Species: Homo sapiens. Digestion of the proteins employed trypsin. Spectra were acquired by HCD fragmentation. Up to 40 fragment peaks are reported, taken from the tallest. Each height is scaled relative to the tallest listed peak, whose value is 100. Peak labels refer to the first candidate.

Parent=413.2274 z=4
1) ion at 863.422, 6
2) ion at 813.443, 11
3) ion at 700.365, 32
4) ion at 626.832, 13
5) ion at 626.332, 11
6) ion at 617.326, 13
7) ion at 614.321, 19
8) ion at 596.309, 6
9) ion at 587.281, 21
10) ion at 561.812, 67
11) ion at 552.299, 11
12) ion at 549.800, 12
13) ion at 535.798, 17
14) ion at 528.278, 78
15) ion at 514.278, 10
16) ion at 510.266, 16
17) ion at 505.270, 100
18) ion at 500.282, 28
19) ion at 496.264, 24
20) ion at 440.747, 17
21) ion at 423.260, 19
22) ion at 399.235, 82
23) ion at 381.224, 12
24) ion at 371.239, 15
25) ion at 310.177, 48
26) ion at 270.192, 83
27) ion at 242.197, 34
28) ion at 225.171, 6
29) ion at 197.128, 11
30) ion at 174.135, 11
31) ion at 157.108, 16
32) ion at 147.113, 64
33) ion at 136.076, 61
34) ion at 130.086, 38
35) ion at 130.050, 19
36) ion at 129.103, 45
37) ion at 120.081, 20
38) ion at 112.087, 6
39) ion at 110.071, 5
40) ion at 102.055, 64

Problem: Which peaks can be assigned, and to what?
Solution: 505.27 y8 2+; 270.19 b2; 399.24 b3; 528.28 b4; 561.81 y9 2+; 147.11 y1; 102.06 immonium E; 136.08 immonium Y; 310.18 y2; 129.10 y1-H2O; 130.09 y1-NH3; 242.20 a2; 500.28 a4; 496.26 y8-H2O 2+; 423.26 y3; 614.32 b10 2+; 440.75 y7 2+; 510.27 b4-H2O; 371.24 a3; 617.33 y10-H2O 2+; 626.83 y10 2+ M+1; 549.80 b9 2+; 381.22 b3-H2O; 626.33 y10 2+; 552.30 y4; 514.28 b8 2+; 112.09 immonium R-NH3

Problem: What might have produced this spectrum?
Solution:
1. RLEELERTAELYK | 0.99

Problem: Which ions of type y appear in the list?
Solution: y1, y2, y3, y4, y7, y8, y9 and y10.

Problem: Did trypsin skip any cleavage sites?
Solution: 2: after R1 and R7.

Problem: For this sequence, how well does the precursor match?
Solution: The calculated value is m/z 413.2269, and the resulting error is +1.2 ppm.